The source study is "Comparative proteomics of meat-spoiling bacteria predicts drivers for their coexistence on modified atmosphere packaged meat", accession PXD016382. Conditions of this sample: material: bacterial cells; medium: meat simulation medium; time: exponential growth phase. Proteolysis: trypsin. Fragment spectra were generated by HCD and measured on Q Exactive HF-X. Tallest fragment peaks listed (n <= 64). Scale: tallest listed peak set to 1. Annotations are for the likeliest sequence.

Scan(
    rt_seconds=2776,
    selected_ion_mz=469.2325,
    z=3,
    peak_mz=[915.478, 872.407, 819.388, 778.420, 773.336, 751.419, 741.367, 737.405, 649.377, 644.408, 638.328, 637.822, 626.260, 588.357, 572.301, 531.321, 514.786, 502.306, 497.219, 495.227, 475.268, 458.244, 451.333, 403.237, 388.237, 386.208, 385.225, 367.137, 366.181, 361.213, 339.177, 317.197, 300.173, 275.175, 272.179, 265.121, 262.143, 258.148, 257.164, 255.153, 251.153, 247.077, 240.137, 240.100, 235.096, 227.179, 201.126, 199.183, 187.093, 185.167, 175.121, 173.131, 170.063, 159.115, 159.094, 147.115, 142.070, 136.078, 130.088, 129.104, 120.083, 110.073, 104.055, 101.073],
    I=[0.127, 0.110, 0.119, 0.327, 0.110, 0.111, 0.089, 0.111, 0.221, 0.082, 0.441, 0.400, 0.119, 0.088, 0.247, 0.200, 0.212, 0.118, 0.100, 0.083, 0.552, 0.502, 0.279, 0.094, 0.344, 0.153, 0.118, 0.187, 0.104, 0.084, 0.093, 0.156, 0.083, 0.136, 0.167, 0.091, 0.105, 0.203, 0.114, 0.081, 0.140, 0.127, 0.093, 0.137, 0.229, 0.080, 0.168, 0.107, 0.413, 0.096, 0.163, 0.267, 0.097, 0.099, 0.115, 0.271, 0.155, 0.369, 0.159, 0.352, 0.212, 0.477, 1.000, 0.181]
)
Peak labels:
147.12 y1+
275.18 y2+
403.24 y3+
502.31 y4+
649.38 y5+
778.42 y6+
915.48 y7+
458.24 y7++
514.79 y8++
572.30 y9++
637.82 y10++
129.10 y1-H2O+
130.09 y1-NH3+
257.16 y2-H2O+
258.15 y2-NH3+
385.23 y3-H2O+
386.21 y3-NH3+
235.10 a2+
247.08 int. MD
251.15 int. LH
366.18 int. DLH
495.23 int. DLHE
101.07 Imm-Q
104.06 Imm-M
110.07 Imm-H
120.08 Imm-F
638.33 y10++ isotope
Assignment: MMDLHEFVQQK
Certainty: almost certain
Could also be: nothing close
Modifications: none
Calculated monoisotopic mass: 1404.6530 Da
Mass error: +16.1 ppm
Intensity explained: 54%
Order not fixed by the main ion series: none